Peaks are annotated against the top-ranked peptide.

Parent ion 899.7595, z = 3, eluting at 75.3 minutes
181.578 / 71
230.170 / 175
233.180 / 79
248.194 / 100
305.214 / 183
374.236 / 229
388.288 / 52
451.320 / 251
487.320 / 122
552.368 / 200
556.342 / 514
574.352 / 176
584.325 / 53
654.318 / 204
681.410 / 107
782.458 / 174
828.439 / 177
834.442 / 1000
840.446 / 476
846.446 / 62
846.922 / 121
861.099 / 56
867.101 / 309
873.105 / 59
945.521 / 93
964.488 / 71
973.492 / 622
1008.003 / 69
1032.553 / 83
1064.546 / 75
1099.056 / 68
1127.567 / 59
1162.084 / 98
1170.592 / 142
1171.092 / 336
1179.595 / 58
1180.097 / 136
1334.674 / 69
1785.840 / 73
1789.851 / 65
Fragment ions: 973.492 [y15++]; 867.101 [prec-H3PO4+++]; 451.320 [y1]; 654.318 [b3-H3PO4]; 552.368 [y2]; 305.214 [cleaved tag]; 782.458 [y4]; 487.320 [b2-H3PO4]; 846.922 [y12++]; 681.410 [y3]; 945.521 [y5]; 1032.553 [y6]; 1064.546 [y17-H3PO4++]; 964.488 [y15-H2O++]; 1008.003 [y16-H3PO4++]; 1334.674 [y9]
Proposed peptides: {"[+304.2071]-S[+79.9663]LS[+79.9663]PGVSRDSNTSYTETK[+304.2071]": "highly likely, 85%", "[+304.2071]-S[+79.9663]LSPGVS[+79.9663]RDSNTSYTETK[+304.2071]": "less likely, 10%"}
Modifications: a TMTpro tag on the N-terminus, phosphorylation on S1, phosphorylation on S3 and a TMTpro tag on K18 | Calculated monoisotopic mass: 2696.2593 Da | Precursor error: -1.0 ppm | Explained intensity: 39% | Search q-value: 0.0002 | Source protein: Apoptotic chromatin condensation inducer in the nucleus (Acin1, Q9JIX8) | Order not fixed by the main ion series: S1-S3, P4-V6, S7-D9, S10-T12

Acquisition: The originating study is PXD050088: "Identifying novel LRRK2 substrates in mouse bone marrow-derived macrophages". The sample was sourced from Mus musculus. Sample conditions: material: bone marrow-derived macrophages. Cleaved with trypsin. Instrument: Orbitrap Eclipse (fragmentation by HCD).